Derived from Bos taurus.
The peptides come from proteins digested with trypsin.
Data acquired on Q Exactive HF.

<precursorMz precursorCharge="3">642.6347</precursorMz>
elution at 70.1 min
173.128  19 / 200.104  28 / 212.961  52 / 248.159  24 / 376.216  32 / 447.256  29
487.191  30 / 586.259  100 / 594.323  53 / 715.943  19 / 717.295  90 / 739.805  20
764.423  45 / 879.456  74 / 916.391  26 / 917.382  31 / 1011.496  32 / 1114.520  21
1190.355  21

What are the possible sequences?
HADYVMAQMDGLFAGATK (prob. 0.99)

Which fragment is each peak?
200.104 → internal AQ
248.159 → y2
376.216 → y4
447.256 → y5
487.191 → b4
586.259 → b5
594.323 → y6
717.295 → b6
764.423 → y8
879.456 → y9
916.391 → b8

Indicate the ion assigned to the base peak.
You are looking at b5 at m/z 586.259, which corresponds to the first 5 residues (HADYV), charge 1+.